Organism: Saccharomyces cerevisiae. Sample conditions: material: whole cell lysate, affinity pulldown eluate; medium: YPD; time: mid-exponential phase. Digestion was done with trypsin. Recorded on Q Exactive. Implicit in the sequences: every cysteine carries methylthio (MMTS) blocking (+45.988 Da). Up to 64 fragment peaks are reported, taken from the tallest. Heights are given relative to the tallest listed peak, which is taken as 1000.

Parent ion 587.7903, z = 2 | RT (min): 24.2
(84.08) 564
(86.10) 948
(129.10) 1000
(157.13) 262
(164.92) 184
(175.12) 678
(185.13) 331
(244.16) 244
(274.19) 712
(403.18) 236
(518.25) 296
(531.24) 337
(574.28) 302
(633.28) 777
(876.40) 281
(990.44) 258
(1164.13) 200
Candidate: IANDKDDEVR
Probability correct: 99%
Modified residues: none
Error: +2.9 ppm
Matched intensity: 72%
Source protein: Coatomer subunit gamma (SEC21, P32074)
Residues: 537-546
Protein's organism: Saccharomyces cerevisiae
Labelled peaks: imm(K-NH3) at 84.08, imm(L/I) at 86.10, a2 at 157.13, y1 at 175.12, b2 at 185.13, y2 at 274.19, y4 at 518.25, y9++ at 531.24, y5 at 633.28, y7 at 876.40, y8 at 990.44